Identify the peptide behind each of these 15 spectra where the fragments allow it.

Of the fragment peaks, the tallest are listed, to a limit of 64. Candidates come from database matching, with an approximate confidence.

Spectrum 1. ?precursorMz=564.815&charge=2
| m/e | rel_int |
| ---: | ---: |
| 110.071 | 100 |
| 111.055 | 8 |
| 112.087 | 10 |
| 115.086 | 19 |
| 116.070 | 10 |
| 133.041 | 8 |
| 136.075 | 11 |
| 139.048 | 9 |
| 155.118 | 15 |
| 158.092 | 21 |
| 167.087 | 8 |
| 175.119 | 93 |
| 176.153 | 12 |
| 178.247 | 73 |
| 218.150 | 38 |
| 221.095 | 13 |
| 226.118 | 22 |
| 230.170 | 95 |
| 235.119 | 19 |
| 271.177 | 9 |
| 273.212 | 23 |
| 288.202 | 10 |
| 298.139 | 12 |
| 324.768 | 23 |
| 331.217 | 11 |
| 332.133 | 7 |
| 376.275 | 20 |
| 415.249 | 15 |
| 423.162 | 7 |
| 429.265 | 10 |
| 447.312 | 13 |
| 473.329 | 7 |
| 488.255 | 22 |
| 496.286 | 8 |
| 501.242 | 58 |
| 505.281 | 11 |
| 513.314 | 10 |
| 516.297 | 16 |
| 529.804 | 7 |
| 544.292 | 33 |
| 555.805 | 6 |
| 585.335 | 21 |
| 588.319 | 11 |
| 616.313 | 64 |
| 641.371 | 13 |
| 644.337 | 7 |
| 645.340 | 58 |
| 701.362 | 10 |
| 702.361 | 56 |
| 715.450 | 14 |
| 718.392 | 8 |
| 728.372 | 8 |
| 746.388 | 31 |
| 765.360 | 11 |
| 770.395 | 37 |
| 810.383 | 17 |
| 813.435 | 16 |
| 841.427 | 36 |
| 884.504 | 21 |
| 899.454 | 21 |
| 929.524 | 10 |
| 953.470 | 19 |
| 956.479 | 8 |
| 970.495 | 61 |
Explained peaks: {"y1 +R": 175.119, "y2 +L": 288.202, "y4 +PQ": 513.314, "y5 +Q": 641.371, "b2 +(tmt)-EE": 488.255, "b3 +Q": 616.313, "b5 +PQ": 841.427, "y1-17": 158.092, "y2-17": 271.177, "y4-17": 496.286, "a1": 331.217, "a3": 588.319, "a5": 813.435, "precursor-18^2": 555.805, "immonium R-17": 112.087, "cleaved tag": 230.170}
Assignment: (tmt)-EEQPQLR
Estimated confidence: 30%
Neutral mass: 1127.615 Da

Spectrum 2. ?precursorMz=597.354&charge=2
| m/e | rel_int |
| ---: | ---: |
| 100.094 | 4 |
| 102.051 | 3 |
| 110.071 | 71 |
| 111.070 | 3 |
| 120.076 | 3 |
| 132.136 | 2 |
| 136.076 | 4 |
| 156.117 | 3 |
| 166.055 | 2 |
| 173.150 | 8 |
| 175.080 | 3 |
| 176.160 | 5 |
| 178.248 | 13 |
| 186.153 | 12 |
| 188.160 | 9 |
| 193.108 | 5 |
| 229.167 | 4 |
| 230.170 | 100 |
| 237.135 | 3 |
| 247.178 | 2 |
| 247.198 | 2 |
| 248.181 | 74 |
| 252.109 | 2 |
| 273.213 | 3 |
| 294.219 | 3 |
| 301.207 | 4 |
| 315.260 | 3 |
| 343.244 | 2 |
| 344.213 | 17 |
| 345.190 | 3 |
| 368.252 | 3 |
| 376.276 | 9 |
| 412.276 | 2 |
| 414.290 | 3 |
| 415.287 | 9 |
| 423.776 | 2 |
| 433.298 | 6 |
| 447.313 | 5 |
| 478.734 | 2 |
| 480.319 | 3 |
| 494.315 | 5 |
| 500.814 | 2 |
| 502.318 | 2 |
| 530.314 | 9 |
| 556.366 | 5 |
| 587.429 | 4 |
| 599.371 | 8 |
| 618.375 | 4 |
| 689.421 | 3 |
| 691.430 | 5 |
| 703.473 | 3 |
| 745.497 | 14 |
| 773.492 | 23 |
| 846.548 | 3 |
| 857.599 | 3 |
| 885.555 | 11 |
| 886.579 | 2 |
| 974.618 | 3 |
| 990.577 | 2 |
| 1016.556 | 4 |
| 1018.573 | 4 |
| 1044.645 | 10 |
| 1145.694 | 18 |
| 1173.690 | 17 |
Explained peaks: no ion series assigned
Assignment: no peptide assigned
Neutral mass: 1192.693 Da

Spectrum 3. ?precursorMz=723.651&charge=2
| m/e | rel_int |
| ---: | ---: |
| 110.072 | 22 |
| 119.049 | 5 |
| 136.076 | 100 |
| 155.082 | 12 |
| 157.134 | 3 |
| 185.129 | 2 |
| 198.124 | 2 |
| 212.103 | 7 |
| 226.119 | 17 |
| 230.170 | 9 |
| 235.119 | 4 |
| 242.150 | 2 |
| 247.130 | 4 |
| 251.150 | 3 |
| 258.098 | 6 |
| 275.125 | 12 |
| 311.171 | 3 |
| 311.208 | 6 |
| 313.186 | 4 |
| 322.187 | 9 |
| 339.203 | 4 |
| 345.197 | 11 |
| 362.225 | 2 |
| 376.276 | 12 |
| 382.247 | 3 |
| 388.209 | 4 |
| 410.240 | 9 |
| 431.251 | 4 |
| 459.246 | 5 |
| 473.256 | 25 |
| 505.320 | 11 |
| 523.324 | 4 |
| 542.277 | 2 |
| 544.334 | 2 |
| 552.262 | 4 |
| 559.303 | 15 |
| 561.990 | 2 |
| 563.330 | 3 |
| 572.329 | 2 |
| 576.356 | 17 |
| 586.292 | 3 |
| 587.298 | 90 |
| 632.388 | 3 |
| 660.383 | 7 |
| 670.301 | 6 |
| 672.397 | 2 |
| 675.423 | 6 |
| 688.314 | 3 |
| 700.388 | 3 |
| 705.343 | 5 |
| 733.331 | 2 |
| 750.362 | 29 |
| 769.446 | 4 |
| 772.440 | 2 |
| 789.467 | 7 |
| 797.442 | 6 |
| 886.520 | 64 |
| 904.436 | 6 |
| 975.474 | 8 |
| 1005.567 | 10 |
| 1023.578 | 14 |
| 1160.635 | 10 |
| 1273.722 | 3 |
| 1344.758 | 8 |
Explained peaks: no ion series assigned
Assignment: not identified
Neutral mass: 1445.287 Da

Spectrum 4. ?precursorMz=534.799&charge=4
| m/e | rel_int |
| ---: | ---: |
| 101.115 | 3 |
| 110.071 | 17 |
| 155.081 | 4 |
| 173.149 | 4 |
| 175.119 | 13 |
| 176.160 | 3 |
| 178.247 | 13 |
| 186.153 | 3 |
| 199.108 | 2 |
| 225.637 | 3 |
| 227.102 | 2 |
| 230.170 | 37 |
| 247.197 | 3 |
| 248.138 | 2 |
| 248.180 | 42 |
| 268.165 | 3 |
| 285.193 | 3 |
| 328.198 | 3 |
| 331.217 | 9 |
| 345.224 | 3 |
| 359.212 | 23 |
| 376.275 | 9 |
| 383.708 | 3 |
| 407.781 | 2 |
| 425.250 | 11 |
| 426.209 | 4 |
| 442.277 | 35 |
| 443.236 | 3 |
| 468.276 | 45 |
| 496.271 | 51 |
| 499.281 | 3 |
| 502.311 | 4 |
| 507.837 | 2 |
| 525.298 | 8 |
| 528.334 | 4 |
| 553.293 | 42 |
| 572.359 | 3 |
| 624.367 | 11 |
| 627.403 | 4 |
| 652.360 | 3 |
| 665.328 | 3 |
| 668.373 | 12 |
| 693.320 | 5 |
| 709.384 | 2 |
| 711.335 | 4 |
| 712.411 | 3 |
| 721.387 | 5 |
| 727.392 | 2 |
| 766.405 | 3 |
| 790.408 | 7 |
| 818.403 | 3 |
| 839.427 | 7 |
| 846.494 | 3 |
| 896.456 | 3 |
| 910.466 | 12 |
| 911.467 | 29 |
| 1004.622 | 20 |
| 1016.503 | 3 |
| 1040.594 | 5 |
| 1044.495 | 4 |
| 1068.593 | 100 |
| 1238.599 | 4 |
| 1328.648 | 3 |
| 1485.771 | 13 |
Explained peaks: no ion series assigned
Assignment: unidentified
Neutral mass: 2135.167 Da

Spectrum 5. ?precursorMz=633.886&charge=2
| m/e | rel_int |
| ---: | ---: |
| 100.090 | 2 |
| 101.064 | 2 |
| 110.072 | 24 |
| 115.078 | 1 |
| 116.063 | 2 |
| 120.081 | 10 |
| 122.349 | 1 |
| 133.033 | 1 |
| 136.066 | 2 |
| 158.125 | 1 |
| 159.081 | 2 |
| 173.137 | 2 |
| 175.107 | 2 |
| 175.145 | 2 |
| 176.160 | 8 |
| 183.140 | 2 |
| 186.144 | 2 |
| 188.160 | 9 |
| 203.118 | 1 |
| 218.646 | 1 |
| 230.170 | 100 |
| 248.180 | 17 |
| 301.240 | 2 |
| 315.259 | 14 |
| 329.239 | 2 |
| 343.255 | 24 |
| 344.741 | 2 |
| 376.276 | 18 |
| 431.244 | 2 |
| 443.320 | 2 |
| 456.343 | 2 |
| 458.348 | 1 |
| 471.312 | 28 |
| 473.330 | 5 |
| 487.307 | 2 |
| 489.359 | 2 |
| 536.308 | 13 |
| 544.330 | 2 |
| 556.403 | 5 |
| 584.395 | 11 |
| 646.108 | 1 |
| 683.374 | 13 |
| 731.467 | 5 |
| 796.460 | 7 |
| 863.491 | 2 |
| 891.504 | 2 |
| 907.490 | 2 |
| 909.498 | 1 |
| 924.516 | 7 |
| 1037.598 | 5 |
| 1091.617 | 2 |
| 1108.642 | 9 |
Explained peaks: {"y1 +K(tmt)": 376.276, "y2 +C(cam)": 536.308, "y3 +F": 683.374, "y6 +LAG": 924.516, "b1 +(tmt)-L": 343.255, "b2 +L": 456.343, "b4 +AG": 584.395, "b5 +F": 731.467, "b6 +C(cam)": 891.504, "y6-17": 907.490, "a1": 315.259, "a4": 556.403, "immonium F": 120.081, "cleaved tag": 230.170}
Assignment: (tmt)-LLAGFC(cam)K(tmt)
Estimated confidence: 50%
Neutral mass: 1265.757 Da

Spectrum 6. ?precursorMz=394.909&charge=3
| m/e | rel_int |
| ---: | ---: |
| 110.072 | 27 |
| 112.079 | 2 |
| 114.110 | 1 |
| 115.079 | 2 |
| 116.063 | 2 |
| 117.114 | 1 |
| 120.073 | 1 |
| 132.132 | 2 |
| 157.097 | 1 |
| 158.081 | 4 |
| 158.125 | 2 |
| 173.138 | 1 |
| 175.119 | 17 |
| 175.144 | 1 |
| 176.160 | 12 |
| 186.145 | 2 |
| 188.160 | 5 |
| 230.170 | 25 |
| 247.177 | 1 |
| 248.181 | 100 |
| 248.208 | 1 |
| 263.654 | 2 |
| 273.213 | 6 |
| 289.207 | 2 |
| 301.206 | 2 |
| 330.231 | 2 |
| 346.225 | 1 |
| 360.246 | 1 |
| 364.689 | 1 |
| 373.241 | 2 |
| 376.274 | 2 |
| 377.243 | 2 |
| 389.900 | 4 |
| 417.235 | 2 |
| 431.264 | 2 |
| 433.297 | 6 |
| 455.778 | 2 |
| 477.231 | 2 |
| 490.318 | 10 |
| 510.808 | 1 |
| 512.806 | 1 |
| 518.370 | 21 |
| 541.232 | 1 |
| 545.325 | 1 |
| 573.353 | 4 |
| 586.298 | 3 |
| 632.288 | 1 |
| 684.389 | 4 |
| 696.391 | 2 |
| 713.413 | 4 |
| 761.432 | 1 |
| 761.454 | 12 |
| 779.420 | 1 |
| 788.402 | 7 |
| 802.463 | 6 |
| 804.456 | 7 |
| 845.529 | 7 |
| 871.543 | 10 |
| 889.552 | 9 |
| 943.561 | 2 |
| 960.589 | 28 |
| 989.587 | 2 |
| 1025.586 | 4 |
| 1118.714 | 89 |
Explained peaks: no ion series assigned
Assignment: no confident match
Neutral mass: 1181.705 Da

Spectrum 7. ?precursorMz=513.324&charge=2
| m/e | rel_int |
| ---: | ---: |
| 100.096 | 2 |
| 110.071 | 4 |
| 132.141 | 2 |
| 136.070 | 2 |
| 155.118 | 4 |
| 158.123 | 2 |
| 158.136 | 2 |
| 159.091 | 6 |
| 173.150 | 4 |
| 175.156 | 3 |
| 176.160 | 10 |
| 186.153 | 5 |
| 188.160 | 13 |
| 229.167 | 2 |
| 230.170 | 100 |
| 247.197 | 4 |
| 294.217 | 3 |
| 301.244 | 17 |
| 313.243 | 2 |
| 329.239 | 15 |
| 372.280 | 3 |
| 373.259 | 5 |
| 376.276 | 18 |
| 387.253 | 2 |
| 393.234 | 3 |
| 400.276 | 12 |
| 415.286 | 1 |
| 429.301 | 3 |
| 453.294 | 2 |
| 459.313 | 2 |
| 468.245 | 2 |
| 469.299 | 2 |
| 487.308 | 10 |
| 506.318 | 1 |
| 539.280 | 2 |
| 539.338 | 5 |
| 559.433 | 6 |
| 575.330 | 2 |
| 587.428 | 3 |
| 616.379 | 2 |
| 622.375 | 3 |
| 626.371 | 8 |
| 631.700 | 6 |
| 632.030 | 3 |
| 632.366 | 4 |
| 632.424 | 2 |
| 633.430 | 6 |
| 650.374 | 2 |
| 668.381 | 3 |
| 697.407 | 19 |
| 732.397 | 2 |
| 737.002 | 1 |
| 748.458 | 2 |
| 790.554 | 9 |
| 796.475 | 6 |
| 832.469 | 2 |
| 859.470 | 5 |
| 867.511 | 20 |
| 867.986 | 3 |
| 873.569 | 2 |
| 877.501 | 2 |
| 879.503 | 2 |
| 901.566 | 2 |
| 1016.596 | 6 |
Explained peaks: no ion series assigned
Assignment: unknown
Neutral mass: 1024.633 Da

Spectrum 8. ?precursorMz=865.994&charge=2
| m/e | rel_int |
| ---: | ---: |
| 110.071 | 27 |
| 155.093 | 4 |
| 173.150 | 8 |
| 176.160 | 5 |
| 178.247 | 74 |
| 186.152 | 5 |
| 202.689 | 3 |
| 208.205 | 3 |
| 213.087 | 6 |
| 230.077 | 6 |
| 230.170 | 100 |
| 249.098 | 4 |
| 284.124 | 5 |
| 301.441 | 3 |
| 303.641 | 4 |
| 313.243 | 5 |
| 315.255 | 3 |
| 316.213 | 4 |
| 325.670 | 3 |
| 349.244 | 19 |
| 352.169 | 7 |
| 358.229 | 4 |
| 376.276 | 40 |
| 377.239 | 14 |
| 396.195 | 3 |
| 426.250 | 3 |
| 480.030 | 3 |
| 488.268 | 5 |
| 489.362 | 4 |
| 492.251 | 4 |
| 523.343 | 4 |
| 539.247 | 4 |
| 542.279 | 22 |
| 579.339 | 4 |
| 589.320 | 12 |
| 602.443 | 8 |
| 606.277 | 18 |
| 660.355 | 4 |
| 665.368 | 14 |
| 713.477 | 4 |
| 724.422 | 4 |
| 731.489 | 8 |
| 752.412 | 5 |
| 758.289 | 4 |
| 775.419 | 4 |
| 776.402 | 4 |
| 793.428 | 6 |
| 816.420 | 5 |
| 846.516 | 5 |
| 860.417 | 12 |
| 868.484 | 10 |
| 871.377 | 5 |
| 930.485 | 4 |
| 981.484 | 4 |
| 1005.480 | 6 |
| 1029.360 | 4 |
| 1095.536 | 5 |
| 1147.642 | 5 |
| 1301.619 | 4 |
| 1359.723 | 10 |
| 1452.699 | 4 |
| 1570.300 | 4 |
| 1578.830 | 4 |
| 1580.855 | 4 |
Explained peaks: no ion series assigned
Assignment: no confident match
Neutral mass: 1729.973 Da

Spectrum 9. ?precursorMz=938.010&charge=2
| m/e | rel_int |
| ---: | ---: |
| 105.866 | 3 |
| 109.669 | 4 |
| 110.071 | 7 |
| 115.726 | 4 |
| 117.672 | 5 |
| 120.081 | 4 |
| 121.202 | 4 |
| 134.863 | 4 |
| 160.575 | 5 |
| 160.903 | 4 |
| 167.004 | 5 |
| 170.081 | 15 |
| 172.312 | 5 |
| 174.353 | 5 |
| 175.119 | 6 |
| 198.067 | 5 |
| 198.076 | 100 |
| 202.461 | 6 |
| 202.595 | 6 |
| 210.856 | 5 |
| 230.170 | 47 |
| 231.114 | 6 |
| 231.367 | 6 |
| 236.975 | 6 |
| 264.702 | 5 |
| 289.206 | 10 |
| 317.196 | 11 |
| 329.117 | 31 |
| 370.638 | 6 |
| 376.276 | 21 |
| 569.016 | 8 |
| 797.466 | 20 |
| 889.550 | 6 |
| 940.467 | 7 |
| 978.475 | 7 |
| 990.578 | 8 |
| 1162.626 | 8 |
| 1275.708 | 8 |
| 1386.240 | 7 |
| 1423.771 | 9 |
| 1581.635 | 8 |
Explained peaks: no ion series assigned
Assignment: no reliable match
Neutral mass: 1874.005 Da

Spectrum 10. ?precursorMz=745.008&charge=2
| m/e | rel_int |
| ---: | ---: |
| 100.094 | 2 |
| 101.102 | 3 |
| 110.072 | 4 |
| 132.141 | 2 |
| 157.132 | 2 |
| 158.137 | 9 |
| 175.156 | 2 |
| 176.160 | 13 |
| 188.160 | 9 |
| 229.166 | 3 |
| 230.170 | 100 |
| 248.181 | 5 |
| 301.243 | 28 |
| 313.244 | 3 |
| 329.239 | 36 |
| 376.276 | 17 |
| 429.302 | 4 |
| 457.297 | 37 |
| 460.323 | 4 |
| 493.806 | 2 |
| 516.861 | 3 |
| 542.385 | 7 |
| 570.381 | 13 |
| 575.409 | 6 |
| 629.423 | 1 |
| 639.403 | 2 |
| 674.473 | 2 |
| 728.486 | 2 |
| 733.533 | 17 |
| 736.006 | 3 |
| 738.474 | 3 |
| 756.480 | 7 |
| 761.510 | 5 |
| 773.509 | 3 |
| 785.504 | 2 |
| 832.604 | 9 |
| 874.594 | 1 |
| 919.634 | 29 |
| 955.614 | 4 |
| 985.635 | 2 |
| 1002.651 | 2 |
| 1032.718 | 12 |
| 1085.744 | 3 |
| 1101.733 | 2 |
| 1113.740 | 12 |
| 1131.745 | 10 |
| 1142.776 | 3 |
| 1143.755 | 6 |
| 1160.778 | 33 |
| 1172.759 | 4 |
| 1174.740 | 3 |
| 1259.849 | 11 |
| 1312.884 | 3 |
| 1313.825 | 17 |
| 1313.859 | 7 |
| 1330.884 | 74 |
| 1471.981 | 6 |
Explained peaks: {"y1 +K(tmt)": 376.276, "y2 +K(tmt)": 733.533, "y3 +V": 832.604, "y4 +S": 919.634, "y4^2": 460.323, "y5 +I": 1032.718, "y5^2": 516.861, "y6 +Q": 1160.778, "b1 +(tmt)-V": 329.239, "b2 +Q": 457.297, "b3 +I": 570.381, "b5 +SV": 756.480, "b6 +K(tmt)": 1113.740, "y6-18": 1142.776, "y6-17": 1143.755, "b4-18": 639.403, "b5-18": 738.474, "a1": 301.243, "a2": 429.302, "a3": 542.385, "a5": 728.486, "a6": 1085.744, "precursor-18^2": 736.006, "cleaved tag": 230.170}
Assignment: (tmt)-VQISVK(tmt)K(tmt)
Estimated confidence: 90%
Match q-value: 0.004
From protein: Inter-alpha-trypsin inhibitor heavy chain H2 (ITIH2, P19823)
Neutral mass: 1488.001 Da

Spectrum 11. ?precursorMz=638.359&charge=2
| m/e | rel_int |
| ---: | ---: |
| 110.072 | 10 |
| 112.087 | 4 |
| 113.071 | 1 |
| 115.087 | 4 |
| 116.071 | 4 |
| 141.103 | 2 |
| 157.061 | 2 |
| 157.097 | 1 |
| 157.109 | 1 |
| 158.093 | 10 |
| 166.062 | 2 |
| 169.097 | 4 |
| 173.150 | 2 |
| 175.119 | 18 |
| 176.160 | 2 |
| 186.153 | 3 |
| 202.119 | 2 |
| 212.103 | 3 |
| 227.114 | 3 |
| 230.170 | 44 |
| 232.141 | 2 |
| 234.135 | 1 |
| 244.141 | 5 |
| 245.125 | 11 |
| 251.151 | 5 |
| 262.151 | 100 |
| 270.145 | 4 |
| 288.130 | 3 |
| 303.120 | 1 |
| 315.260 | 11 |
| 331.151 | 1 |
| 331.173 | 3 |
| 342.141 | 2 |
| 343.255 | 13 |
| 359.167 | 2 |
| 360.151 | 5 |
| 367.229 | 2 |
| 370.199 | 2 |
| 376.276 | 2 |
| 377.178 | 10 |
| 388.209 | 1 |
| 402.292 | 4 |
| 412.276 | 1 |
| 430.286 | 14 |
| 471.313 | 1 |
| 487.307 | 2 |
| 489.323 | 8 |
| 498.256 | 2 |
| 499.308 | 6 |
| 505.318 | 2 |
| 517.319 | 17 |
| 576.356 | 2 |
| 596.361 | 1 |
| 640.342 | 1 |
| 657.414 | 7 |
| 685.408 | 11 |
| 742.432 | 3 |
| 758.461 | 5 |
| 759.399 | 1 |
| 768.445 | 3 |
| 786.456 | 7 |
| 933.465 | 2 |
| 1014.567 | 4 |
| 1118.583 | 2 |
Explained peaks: no ion series assigned
Assignment: no peptide assigned
Neutral mass: 1274.703 Da

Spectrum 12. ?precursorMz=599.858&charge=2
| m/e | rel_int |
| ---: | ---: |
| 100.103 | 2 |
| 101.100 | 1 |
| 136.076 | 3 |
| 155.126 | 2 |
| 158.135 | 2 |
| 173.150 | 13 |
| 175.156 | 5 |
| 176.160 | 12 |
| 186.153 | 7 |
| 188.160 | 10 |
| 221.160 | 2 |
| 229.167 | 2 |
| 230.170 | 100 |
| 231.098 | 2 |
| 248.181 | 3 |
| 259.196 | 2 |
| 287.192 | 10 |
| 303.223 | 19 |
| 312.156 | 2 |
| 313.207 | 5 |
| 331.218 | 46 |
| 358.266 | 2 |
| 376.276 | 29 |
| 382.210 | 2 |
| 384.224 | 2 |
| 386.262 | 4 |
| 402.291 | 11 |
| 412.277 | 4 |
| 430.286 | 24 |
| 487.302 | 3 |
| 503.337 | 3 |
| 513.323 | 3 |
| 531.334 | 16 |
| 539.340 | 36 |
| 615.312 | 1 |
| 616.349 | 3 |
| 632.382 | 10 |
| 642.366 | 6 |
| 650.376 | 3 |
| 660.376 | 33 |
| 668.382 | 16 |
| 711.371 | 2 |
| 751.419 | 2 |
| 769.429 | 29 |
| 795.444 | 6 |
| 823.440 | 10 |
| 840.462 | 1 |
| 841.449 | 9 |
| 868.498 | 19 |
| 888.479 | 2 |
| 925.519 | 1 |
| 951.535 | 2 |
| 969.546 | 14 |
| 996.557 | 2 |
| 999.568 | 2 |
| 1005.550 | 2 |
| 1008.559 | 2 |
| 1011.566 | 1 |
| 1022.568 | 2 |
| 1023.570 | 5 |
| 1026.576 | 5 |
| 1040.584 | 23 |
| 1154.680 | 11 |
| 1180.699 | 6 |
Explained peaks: no ion series assigned
Assignment: no confident match
Neutral mass: 1197.701 Da

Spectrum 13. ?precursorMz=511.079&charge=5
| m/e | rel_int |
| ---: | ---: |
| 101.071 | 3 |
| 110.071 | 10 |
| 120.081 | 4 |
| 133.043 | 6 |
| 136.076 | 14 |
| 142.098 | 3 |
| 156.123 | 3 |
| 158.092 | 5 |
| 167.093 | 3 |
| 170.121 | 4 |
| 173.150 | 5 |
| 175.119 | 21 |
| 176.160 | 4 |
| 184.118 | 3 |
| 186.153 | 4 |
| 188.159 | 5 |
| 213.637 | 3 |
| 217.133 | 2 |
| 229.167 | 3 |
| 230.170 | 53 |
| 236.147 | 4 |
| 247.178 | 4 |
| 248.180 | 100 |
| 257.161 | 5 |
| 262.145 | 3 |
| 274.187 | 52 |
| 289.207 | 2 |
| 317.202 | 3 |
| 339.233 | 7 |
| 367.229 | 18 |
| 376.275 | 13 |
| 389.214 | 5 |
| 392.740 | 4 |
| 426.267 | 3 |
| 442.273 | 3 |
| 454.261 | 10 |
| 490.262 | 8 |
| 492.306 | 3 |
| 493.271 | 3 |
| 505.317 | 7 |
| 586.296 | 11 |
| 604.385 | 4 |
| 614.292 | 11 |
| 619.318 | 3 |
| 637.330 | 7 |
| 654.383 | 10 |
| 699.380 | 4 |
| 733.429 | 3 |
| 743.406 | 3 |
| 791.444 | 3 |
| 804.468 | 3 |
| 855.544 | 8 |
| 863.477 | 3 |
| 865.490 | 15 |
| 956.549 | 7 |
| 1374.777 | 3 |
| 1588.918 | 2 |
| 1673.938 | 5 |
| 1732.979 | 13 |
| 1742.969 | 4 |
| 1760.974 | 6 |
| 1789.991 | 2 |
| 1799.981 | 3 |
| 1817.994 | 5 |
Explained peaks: no ion series assigned
Assignment: unidentified
Neutral mass: 2550.359 Da

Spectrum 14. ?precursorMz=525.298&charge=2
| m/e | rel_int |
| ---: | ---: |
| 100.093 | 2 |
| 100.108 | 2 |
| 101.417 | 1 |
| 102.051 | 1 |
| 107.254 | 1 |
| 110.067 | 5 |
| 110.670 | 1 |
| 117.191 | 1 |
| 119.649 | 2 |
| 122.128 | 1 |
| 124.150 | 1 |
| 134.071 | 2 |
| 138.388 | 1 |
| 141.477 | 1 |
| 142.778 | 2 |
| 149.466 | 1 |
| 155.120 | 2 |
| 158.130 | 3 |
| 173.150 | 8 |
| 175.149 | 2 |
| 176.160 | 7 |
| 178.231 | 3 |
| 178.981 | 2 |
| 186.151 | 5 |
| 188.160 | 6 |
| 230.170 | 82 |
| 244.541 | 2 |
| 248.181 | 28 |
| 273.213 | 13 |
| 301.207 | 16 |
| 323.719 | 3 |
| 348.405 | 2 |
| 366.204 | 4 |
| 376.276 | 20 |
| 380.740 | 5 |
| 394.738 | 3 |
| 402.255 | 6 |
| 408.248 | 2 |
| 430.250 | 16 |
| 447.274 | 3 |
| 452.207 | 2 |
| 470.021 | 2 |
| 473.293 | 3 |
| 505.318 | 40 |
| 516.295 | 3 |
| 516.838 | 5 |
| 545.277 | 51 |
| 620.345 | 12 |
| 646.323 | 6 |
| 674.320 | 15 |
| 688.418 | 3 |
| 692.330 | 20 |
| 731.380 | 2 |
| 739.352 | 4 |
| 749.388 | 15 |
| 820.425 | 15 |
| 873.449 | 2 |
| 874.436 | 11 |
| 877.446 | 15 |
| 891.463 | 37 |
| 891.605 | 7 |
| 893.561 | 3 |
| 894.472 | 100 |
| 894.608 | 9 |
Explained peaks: no ion series assigned
Assignment: no confident match
Neutral mass: 1048.581 Da

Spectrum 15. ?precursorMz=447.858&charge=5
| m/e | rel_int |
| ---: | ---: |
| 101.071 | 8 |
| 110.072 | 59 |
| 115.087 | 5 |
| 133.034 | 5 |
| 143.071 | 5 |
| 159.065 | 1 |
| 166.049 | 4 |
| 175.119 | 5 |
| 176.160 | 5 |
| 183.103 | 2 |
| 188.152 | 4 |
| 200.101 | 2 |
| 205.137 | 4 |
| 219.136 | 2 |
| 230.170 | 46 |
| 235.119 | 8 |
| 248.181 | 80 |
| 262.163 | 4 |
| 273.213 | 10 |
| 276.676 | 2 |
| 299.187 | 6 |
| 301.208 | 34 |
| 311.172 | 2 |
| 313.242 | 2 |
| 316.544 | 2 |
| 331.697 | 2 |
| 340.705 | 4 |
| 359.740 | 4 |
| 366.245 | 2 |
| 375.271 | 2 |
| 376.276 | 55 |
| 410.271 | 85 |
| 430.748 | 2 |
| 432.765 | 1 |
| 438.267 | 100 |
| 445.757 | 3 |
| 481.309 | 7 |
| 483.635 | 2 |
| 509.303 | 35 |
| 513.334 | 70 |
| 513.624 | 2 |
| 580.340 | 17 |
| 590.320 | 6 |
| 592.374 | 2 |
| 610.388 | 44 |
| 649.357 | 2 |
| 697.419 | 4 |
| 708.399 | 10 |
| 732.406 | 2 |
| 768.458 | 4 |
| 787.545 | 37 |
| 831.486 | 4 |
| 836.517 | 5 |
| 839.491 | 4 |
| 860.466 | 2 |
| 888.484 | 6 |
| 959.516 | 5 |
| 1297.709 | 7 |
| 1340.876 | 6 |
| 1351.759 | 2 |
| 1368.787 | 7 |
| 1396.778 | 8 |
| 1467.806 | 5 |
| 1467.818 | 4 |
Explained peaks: no ion series assigned
Assignment: no peptide assigned
Neutral mass: 2234.254 Da

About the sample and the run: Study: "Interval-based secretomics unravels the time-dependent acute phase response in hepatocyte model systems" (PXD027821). Sample source (organism): Homo sapiens. Enzymatic digestion was performed using trypsin. Mass spectrometer: Q Exactive.